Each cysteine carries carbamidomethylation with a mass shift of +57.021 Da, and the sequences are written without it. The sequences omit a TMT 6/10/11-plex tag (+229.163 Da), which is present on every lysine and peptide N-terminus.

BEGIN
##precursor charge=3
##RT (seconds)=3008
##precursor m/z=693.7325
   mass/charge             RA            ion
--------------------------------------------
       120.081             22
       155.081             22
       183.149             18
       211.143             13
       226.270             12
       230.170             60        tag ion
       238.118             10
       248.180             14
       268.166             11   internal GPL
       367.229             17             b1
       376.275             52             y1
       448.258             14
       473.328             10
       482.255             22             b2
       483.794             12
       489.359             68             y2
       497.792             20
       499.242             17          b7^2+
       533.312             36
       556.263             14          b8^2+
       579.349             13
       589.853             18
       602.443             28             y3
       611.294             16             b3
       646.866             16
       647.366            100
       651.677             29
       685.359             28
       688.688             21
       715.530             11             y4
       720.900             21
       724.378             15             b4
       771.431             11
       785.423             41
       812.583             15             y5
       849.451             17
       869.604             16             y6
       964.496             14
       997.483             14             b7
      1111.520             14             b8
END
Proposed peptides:
* HN[Deamidated]ELTGDNVGPLILK: 0.99
Molecular formula: C87[13C]8H157N21[15N]2O28
Calculated monoisotopic mass: 2078.1778 Da
Error: -1.0 ppm
Explained intensity: 42%
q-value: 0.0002
Species: Homo sapiens
Order taken from the database: T5-D7

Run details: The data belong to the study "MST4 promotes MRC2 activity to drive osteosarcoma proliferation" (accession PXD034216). Source organism: Homo sapiens. Experimental condition: strain: SaOS-2; material: osteosarcoma cells; tmt mix: MST4 overexpression and empty vector control, three replicates each. Enzymatic digestion was performed using trypsin. Acquisition: HCD on Orbitrap Fusion.